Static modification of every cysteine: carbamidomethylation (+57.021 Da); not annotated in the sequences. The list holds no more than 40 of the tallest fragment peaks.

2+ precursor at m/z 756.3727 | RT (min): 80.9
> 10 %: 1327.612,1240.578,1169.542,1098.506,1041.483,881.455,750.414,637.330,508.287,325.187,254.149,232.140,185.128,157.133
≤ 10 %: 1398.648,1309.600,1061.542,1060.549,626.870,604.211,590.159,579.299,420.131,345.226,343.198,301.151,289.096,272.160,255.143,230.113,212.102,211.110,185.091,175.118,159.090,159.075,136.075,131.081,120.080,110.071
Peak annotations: 175.118 is y1, 232.140 is y2, 345.226 is y3, 508.287 is y4, 637.330 is y5, 750.414 is y6, 881.455 is y7, 1041.483 is y8, 1098.506 is y9, 1169.542 is y10, 1240.578 is y11, 1327.612 is y12, 1398.648 is y13, 185.128 is b2, 272.160 is b3, 343.198 is b4, 1309.600 is y12-18, 254.149 is b3-18, 325.187 is b4-18, 157.133 is a2, 131.081 is AS-28 internal, 159.075 is AS internal, 212.102 is ASA-18 internal, 230.113 is ASA internal, 289.096 is AGC internal, 301.151 is ASAA internal, 136.075 is Imm-Y
Possible sequences:
* LASAAGCMLEYIGR (0.99)
Error: +2.4 ppm
Share of listed intensity explained: 90%
Bond coverage: 13 of 13
Protein's organism: Toxoplasma gondii
Neutral mass: 1510.731 Da
Residues the ladder does not order: none

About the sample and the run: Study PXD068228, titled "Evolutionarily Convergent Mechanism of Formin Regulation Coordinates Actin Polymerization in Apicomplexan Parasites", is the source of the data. Origin (species): Toxoplasma gondii ME49. Conditions of this sample: strain: ME49; extract: in-gel tryptic digest. The protease here was trypsin. Instrument used: Orbitrap Eclipse.